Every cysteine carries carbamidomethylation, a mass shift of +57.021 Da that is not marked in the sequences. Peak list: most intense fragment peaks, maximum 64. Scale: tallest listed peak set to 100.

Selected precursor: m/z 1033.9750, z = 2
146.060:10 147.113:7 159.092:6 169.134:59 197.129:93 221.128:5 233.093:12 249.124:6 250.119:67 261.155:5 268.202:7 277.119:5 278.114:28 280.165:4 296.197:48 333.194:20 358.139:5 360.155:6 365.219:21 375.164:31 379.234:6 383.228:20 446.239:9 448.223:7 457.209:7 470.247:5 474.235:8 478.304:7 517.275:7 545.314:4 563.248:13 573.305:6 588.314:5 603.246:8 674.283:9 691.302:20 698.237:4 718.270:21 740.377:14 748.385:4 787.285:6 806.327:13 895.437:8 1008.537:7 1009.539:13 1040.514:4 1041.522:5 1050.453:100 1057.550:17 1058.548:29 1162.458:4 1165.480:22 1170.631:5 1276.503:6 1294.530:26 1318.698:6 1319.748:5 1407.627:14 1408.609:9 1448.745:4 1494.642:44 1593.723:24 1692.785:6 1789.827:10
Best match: NYPVVSIEDPFDQDDWK
P(correct): 99%
Modified residues: none
Molecular formula: C94H131N21O32
Intensity explained: 75%
Cleavages seen: 14 of 16
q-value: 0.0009
Observed mass: 2065.935 Da
Residues the ladder does not order: N1-Y2, P10-F11
Explained peaks:
147.113 y1
159.092 immonium W
169.134 int(PV-CO)
197.129 int(PV)
250.119 a2
278.114 b2
296.197 int(PVV)
333.194 y2
358.139 b3-NH3
360.155 int(DPF)
375.164 b3
383.228 int(PVVS)
446.239 a4
448.223 y3
457.209 b4-NH3
474.235 b4
545.314 a5
563.248 y4
573.305 b5
603.246 int(PFDQD)
674.283 y5-NH3
691.302 y5
718.270 int(PFDQDD)
806.327 y6
1050.453 y8
1165.480 y9
1276.503 y10-H2O
1294.530 y10
1407.627 y11
1494.642 y12
1593.723 y13
1692.785 y14
1789.827 y15

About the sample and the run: Experimental condition: extract: ammonium bicarbonate protein extract, tryptic digest. Proteins were cut into peptides with trypsin. The peptide ions were fragmented by HCD; the mass spectrometer was Q Exactive.